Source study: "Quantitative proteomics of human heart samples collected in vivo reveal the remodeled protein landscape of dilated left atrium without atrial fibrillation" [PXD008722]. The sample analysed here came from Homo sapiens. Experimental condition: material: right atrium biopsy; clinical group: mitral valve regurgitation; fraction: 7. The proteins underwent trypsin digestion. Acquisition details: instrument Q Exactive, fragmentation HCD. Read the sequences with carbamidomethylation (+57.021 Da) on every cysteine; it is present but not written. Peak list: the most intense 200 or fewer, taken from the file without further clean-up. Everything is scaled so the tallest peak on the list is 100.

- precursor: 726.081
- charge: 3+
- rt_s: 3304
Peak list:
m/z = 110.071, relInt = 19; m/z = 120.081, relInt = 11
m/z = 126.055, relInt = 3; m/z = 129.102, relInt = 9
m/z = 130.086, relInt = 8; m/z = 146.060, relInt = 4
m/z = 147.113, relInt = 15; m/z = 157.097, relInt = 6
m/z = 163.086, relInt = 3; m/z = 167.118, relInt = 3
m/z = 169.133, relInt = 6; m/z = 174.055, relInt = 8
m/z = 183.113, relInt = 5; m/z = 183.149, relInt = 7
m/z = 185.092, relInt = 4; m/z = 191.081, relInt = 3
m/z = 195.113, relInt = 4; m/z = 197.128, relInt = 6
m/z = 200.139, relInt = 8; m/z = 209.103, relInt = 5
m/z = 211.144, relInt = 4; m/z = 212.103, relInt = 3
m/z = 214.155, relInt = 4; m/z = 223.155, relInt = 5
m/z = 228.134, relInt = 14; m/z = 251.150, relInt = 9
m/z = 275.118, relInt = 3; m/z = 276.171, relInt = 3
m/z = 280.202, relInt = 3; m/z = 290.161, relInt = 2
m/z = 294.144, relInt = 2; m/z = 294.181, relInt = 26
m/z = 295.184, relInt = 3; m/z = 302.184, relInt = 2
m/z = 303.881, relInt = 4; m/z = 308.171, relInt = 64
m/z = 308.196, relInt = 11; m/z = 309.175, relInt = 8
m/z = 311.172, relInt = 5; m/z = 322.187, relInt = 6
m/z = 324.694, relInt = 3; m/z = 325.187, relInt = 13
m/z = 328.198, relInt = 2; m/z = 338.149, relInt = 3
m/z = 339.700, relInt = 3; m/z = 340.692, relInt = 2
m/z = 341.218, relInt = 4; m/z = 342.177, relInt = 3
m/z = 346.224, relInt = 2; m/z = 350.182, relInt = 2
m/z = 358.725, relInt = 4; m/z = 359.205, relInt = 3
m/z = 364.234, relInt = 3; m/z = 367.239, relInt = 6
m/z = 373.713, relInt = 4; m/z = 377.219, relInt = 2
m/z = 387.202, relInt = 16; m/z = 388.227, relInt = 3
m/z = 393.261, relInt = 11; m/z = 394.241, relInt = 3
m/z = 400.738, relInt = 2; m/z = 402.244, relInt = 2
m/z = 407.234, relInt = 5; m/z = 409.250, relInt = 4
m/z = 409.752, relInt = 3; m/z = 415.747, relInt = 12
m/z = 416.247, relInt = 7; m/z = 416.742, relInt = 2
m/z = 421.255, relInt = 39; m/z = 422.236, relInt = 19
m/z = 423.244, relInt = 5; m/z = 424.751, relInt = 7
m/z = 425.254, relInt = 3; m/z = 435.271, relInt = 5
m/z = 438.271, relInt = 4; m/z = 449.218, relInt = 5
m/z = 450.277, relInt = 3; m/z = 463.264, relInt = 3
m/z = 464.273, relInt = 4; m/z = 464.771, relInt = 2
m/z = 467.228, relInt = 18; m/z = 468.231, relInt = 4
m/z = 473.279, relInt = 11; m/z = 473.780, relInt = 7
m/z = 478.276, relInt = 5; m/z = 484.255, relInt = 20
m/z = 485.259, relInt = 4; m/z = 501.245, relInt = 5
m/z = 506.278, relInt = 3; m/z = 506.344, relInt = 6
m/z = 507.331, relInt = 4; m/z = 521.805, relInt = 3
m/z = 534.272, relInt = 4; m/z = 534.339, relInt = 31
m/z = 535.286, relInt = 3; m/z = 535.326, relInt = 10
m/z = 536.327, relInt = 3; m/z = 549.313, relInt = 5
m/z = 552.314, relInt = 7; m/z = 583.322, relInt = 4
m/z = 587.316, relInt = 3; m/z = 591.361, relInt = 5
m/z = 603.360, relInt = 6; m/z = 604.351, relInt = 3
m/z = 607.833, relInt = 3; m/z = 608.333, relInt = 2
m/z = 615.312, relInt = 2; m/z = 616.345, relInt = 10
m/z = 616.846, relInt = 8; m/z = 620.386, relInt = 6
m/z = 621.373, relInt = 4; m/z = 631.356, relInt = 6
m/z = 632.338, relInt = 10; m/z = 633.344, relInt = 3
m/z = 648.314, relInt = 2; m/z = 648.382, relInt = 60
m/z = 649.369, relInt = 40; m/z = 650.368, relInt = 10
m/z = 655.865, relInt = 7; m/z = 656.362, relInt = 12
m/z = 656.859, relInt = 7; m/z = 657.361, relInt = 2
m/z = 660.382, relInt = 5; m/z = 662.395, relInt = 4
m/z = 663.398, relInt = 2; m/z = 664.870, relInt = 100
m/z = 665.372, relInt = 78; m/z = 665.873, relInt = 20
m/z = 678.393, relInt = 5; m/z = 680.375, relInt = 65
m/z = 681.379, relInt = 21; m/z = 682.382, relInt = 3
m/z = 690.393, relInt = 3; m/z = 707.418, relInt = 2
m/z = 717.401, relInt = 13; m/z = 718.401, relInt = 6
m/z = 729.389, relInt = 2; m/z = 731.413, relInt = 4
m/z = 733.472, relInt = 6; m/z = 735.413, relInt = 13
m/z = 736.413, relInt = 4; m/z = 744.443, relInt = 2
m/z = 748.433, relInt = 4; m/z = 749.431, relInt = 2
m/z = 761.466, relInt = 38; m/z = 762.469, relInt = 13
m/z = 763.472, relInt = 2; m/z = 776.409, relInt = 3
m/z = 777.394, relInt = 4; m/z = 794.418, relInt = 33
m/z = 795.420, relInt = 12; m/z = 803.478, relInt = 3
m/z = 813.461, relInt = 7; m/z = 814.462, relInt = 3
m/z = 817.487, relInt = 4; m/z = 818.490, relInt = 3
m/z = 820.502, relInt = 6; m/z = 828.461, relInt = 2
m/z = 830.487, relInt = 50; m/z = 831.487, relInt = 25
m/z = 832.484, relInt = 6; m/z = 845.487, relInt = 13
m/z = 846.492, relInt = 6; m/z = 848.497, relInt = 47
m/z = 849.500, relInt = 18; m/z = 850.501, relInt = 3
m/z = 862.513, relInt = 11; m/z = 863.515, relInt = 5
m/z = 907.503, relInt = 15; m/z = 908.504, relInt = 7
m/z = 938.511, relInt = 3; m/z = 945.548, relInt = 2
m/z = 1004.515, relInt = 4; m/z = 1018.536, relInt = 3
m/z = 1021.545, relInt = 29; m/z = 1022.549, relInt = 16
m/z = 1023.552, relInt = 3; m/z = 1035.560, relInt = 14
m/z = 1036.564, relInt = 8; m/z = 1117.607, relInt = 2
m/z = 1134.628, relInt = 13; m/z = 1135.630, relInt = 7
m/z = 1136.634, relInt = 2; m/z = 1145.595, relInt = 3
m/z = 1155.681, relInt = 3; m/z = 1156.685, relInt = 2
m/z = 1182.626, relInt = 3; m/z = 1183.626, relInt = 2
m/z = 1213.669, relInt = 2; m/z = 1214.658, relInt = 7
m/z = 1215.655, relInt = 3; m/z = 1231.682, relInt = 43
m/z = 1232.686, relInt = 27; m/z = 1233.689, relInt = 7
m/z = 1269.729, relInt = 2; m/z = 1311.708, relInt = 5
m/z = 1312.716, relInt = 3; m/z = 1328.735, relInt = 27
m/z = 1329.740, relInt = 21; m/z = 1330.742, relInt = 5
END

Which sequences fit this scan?
#1 VAHILNISPPLNLNPVW[Trp->Kynurenin]FK: 90%

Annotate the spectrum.
147.11 -> y1, 294.18 -> y2, 484.26 -> y3, 583.32 -> y4, 680.38 -> y5, 340.69 -> y5^2, 794.42 -> y6, 907.50 -> y7, 1021.55 -> y8, 1134.63 -> y9, 1231.68 -> y10, 616.35 -> y10^2, 1328.74 -> y11, 664.87 -> y11^2, 308.17 -> b3, 421.26 -> b4, 534.34 -> b5, 648.38 -> b6, 324.69 -> b6^2, 761.47 -> b7, 848.50 -> b8, 424.75 -> b8^2, 945.55 -> b9, 473.28 -> b9^2, 521.81 -> b10^2, 1155.68 -> b11, 1269.73 -> b12, 129.10 -> y1-18, 130.09 -> y1-17, 276.17 -> y2-18, 467.23 -> y3-17, 777.39 -> y6-17, 1004.52 -> y8-17, 1117.61 -> y9-17, 1214.66 -> y10-17, 607.83 -> y10-17^2, 1311.71 -> y11-17, 656.36 -> y11-17^2, 290.16 -> b3-18, 631.36 -> b6-17, 744.44 -> b7-17, 830.49 -> b8-18, 415.75 -> b8-18^2, 464.27 -> b9-18^2, 393.26 -> a4, 506.34 -> a5, 620.39 -> a6, 733.47 -> a7, 820.50 -> a8, 157.10 -> int. SP-28, 167.12 -> int. PP-28, 169.13 -> int. PV-28, 183.15 -> int. PL-28, 185.09 -> int. SP, 195.11 -> int. PP, 197.13 -> int. PV, 200.14 -> int. LN-28, 209.10 -> int. AH, 211.14 -> int. PL, 212.10 -> int. NP, 223.16 -> int. HI-28, 228.13 -> int. LN, 251.15 -> int. HI, 308.20 -> int. PPL, 311.17 -> int. NPV, 322.19 -> int. AHI, 325.19 -> int. PLN, 338.15 -> int. W[Trp->Kynurenin]F, 341.22 -> int. ILN, 342.18 -> int. NLN, 364.23 -> int. HIL, 387.20 -> int. PVW[Trp->Kynurenin], 422.24 -> int. PPLN, 435.27 -> int. AHIL, 438.27 -> int. PLNL, 478.28 -> int. HILN, 501.25 -> int. NPVW[Trp->Kynurenin], 534.27 -> int. PVW[Trp->Kynurenin]F, 535.33 -> int. PPLNL, 552.31 -> int. PLNLN, 649.37 -> int. PPLNLN, 110.07 -> Imm-H, 120.08 -> Imm-F, 295.18 -> y2 isotope, 309.18 -> b3 isotope, 416.25 -> b8-18^2 isotope, 425.25 -> b8^2 isotope, 464.77 -> b9-18^2 isotope, 468.23 -> y3-17 isotope, 473.78 -> b9^2 isotope, 485.26 -> y3 isotope, 536.33 -> int. PPLNL isotope, 608.33 -> y10-17^2 isotope, 616.85 -> y10^2 isotope, 650.37 -> int. PPLNLN isotope, 656.86 -> y11-17^2 isotope, 657.36 -> y11-17^2 2nd isotope, 665.37 -> y11^2 isotope, 665.87 -> y11^2 2nd isotope, 681.38 -> y5 isotope, 682.38 -> y5 2nd isotope, 762.47 -> b7 isotope, 763.47 -> b7 2nd isotope, 795.42 -> y6 isotope, 831.49 -> b8-18 isotope, 832.48 -> b8-18 2nd isotope, 849.50 -> b8 isotope, 850.50 -> b8 2nd isotope, 908.50 -> y7 isotope, 1022.55 -> y8 isotope, 1023.55 -> y8 2nd isotope, 1135.63 -> y9 isotope, 1136.63 -> y9 2nd isotope, 1156.69 -> b11 isotope, 1215.66 -> y10-17 isotope, 1232.69 -> y10 isotope, 1233.69 -> y10 2nd isotope, 1312.72 -> y11-17 isotope, 1329.74 -> y11 isotope, 1330.74 -> y11 2nd isotope